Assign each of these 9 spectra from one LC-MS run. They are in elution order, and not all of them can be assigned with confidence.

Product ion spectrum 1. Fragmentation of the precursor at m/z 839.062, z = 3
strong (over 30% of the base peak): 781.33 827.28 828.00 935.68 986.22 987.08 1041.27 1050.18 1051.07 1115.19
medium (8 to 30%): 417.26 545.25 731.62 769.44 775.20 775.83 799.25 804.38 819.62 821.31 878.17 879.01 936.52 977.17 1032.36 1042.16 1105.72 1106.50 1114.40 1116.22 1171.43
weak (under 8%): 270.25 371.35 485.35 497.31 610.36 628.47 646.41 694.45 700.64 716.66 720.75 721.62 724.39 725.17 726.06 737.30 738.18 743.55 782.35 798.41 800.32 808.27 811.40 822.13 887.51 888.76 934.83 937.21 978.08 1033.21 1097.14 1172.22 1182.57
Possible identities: {"SSLEQTN[Deamidated]TGGVYEIC[Carbamidomethyl]C[Carbamidomethyl]TEKPLK": "likely"}
Marked peaks:
m/z 417.26: b(4)+
m/z 485.35: y(4)+
m/z 545.25: b(5)+
m/z 646.41: b(6)+
m/z 720.75: y(11)++
m/z 781.33: y(20)+++
m/z 799.25: y(13)++
m/z 821.31: b(15)++
m/z 827.28: y(14)++
m/z 878.17: y(15)++
m/z 935.68: y(16)++
m/z 977.17: y(17)-H2O++
m/z 986.22: y(17)++
m/z 1050.18: y(18)++
m/z 1105.72: y(19)-H2O++
m/z 1114.40: y(19)++
m/z 1171.43: y(20)++

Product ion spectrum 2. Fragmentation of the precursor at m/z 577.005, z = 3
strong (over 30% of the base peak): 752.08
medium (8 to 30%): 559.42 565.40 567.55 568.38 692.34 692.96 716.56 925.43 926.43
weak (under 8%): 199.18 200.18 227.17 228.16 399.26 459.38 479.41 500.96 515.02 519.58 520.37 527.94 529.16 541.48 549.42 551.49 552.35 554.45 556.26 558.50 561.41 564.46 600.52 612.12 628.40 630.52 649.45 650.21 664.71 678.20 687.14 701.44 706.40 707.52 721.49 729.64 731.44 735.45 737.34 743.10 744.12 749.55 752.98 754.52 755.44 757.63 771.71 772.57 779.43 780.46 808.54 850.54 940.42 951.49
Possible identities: {"ILAGDK[Carbamidomethyl]PYITAQILR": "unlikely", "ILAGD[Carbamidomethyl]KPYITAQILR": "unlikely"}
Positional isomers that this scan does not fully resolve.
Marked peaks (best match):
m/z 199.18: a(2)+
m/z 227.17: b(2)+
m/z 565.40: b(10)++
m/z 600.52: y(5)+
m/z 630.52: y(10)++
m/z 701.44: y(6)+
m/z 716.56: y(12)++
m/z 721.49: b(13)++
m/z 752.08: y(13)++
m/z 808.54: y(14)++

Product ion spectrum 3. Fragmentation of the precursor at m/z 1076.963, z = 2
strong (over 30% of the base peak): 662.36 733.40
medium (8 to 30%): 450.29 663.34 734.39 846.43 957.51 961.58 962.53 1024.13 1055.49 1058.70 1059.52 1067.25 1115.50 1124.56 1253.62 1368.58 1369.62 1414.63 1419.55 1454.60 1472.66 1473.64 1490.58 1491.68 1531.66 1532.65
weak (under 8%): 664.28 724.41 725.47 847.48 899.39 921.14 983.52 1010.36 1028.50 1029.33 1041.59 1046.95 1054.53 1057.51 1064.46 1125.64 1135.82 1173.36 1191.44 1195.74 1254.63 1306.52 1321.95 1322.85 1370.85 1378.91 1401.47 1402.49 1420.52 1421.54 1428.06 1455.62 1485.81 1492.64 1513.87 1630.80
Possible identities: {"MSSTDVYDEYDLAPDFQR as its M+1 isotope": "confident"}
Matched intensity: 67%; Bonds covered: 10 of 17; Protein: AMP deaminase 2 (CGI_10021640, K1RDK1); Protein positions: 109-126; Order not shown by the fragments: M1-D5, P14-D15, F16-R18
Marked peaks:
m/z 450.29: y(3)+
m/z 662.36: y(5)+
m/z 663.34: y(5)+ isotope
m/z 733.40: y(6)+
m/z 734.39: y(6)+ isotope
m/z 846.43: y(7)+
m/z 899.39: b(8)+
m/z 961.58: y(8)+
m/z 962.53: y(8)+ isotope
m/z 1010.36: b(9)-H2O+
m/z 1028.50: b(9)+
m/z 1029.33: b(9)+ isotope
m/z 1067.25: prec-H2O++
m/z 1124.56: y(9)+
m/z 1125.64: y(9)+ isotope
m/z 1191.44: b(10)+
m/z 1253.62: y(10)+
m/z 1254.63: y(10)+ isotope
m/z 1306.52: b(11)+
m/z 1368.58: y(11)+
m/z 1369.62: y(11)+ isotope
m/z 1419.55: b(12)+
m/z 1420.52: b(12)+ isotope
m/z 1472.66: b(13)-H2O+
m/z 1473.64: b(13)-H2O+ isotope
m/z 1490.58: b(13)+
m/z 1491.68: b(13)+ isotope
m/z 1531.66: y(12)+
m/z 1532.65: y(12)+ isotope
m/z 1630.80: y(13)+

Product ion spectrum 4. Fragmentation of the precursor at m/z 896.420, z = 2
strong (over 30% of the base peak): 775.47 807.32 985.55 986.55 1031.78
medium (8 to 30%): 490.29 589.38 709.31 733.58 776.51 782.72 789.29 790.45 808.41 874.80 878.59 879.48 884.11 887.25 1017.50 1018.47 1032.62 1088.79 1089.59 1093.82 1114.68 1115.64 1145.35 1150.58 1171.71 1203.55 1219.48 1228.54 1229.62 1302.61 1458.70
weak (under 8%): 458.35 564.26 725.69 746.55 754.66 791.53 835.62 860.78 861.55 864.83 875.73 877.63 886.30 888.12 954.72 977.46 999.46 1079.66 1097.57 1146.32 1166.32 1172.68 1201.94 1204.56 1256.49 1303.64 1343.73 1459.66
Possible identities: {"WFDN[Deamidated]GGEPIWVTNQK": "confident"}
Matched intensity: 56%; Bonds covered: 9 of 14; Order not shown by the fragments: W1-F2, P8-I9, T12-K15
Marked peaks:
m/z 490.29: y(4)+
m/z 564.26: b(4)+
m/z 589.38: y(5)+
m/z 775.47: y(6)+
m/z 776.51: y(6)+ isotope
m/z 789.29: b(7)-H2O+
m/z 807.32: b(7)+
m/z 808.41: b(7)+ isotope
m/z 886.30: b(8)-H2O+
m/z 985.55: y(8)+
m/z 986.55: y(8)+ isotope
m/z 999.46: b(9)-H2O+
m/z 1017.50: b(9)+
m/z 1018.47: b(9)+ isotope
m/z 1097.57: y(9)-NH3+
m/z 1114.68: y(9)+
m/z 1115.64: y(9)+ isotope
m/z 1171.71: y(10)+
m/z 1172.68: y(10)+ isotope
m/z 1203.55: b(10)+
m/z 1204.56: b(10)+ isotope
m/z 1228.54: y(11)+
m/z 1229.62: y(11)+ isotope
m/z 1302.61: b(11)+
m/z 1303.64: b(11)+ isotope
m/z 1343.73: y(12)+
m/z 1458.70: y(13)+
m/z 1459.66: y(13)+ isotope

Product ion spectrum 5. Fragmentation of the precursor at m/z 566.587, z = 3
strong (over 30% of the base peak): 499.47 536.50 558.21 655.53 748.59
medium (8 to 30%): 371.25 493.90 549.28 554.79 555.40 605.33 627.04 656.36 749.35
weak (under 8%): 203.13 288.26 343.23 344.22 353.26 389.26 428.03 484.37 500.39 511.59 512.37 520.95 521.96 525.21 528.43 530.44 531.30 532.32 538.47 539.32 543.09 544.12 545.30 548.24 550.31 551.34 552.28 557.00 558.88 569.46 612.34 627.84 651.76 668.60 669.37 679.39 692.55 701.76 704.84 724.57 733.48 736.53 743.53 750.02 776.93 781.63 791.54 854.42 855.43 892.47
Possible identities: {"N[Deamidated]SWGDPWGEHGWLR": "confident"}
Matched intensity: 47%; Bonds covered: 7 of 13; Order not shown by the fragments: N1-S2, G8-H10, G11-R14
Marked peaks:
m/z 371.25: b(3)-H2O+
m/z 499.47: y(12)+++
m/z 520.95: y(8)++
m/z 531.30: y(4)+
m/z 532.32: y(4)+ isotope
m/z 543.09: b(5)-H2O+
m/z 569.46: y(9)++
m/z 627.04: y(10)++
m/z 655.53: y(11)++
m/z 748.59: y(12)++
m/z 854.42: y(7)+
m/z 855.43: y(7)+ isotope

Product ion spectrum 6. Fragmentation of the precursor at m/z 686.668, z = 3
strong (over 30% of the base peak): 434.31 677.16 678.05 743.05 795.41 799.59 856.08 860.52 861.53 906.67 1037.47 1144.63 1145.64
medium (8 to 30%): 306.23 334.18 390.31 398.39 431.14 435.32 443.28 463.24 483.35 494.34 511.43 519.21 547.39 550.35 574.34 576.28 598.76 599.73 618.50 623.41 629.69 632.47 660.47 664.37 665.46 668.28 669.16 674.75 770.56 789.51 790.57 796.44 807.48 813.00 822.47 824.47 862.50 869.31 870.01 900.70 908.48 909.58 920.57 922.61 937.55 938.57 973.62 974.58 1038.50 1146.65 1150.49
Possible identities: {"DMTLLN[Deamidated]SMDKILYESQR": "probable"}
Matched intensity: 33%; Bonds covered: 8 of 16; Order not shown by the fragments: D1-M2, N6-K10, L12-Y13, S15-R17
Marked peaks:
m/z 390.31: y(3)+
m/z 398.39: y(6)++
m/z 443.28: b(4)-H2O+
m/z 519.21: y(4)+
m/z 574.34: b(5)+
m/z 623.41: b(11)-H2O++
m/z 632.47: b(11)++
m/z 664.37: y(5)-H2O+
m/z 743.05: y(12)++
m/z 770.56: b(13)++
m/z 795.41: y(6)+
m/z 796.44: y(6)+ isotope
m/z 799.59: y(13)++
m/z 856.08: y(14)++
m/z 906.67: y(15)++
m/z 908.48: y(7)+
m/z 909.58: y(7)+ isotope
m/z 1150.49: b(10)+

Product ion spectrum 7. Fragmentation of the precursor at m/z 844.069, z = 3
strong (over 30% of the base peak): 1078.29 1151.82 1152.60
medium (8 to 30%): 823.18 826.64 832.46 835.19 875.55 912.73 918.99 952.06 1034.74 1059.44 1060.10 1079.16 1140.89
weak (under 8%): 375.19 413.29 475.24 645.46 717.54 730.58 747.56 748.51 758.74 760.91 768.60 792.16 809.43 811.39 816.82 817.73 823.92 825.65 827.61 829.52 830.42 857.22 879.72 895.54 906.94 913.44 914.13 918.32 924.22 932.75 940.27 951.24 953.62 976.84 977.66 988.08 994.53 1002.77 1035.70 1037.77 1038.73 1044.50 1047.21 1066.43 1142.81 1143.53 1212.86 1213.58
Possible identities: {"NLFSDQ[Deamidated]IESFSGC[Carbamidomethyl]DIVDWLKR": "unlikely", "N[Deamidated]LFSDQIESFSGC[Carbamidomethyl]DIVDWLKR": "unlikely"}
Marked peaks (best match):
m/z 375.19: b(3)+
m/z 717.54: y(5)+
m/z 912.73: y(15)++ or y(7)-NH3+
m/z 977.66: y(16)++
m/z 1034.74: y(17)++
m/z 1044.50: y(8)+
m/z 1078.29: y(18)++
m/z 1151.82: y(19)++

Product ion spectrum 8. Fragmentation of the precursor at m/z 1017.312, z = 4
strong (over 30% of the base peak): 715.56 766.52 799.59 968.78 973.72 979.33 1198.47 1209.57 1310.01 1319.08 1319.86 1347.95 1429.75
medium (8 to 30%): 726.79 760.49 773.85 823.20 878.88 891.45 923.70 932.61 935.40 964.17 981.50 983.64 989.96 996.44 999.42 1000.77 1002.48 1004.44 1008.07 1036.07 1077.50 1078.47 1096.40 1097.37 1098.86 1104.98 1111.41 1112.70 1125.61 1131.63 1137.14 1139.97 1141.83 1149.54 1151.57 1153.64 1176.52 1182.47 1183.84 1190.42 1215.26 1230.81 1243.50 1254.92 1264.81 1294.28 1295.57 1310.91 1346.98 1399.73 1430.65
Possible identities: {"QVNVPTIN[Deamidated]GVFGILPQHVPTLAVLQPGVVSVVVNDSETK": "unlikely", "QVNVPTINGVFGILPQHVPTLAVLQPGVVSVVVNDSETK as its M+1 isotope": "unlikely", "QVNVPTINGVFGILPQ[Deamidated]HVPTLAVLQPGVVSVVVNDSETK": "unlikely", "QVNVPTINGVFGILPQHVPTLAVLQ[Deamidated]PGVVSVVVNDSETK": "unlikely"}
Marked peaks (best match):
m/z 715.56: y(14)++
m/z 891.45: y(8)+
m/z 1077.50: y(10)+
m/z 1176.52: y(11)+
m/z 1198.47: b(23)++
m/z 1209.57: y(35)+++ or b(12)-H2O+
m/z 1319.08: b(25)++
m/z 1429.75: y(14)+
m/z 1430.65: y(14)+ isotope

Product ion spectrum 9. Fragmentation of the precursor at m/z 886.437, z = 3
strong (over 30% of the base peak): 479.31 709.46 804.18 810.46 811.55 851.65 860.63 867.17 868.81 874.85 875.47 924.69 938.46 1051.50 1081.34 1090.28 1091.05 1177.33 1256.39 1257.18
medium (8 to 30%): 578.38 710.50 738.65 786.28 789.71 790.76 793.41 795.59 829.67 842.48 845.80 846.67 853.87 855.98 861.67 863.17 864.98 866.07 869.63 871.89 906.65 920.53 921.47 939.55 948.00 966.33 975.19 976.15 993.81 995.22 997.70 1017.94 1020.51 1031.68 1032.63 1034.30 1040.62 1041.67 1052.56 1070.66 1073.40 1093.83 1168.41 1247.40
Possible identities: {"TTANFDKPEGLFDGLLQTMVC[Propionamide]GTK": "possible"}
Marked peaks:
m/z 479.31: y(4)+
m/z 578.38: y(5)+
m/z 709.46: y(6)+
m/z 710.50: y(6)+ isotope
m/z 793.41: y(7)-NH3+
m/z 804.18: b(15)++
m/z 810.46: y(7)+
m/z 811.55: y(7)+ isotope
m/z 851.65: b(16)-H2O++
m/z 860.63: b(16)++
m/z 875.47: b(8)+
m/z 920.53: y(8)-H2O+
m/z 924.69: b(17)++
m/z 938.46: y(8)+
m/z 939.55: y(8)+ isotope
m/z 975.19: b(18)++
m/z 1031.68: b(19)-H2O++
m/z 1040.62: b(19)++
m/z 1051.50: y(9)+
m/z 1052.56: y(9)+ isotope
m/z 1090.28: b(20)++
m/z 1177.33: b(21)++
m/z 1256.39: b(23)++

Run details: Taxon: Magallana gigas. The sample: material: gill mitochondria; extract: phosphoprotein-enriched mitochondrial proteins. The proteins had been digested by trypsin. MS/MS fragmentation: CID. Fragments were measured at unit resolution, so match them within 0.5 m/z.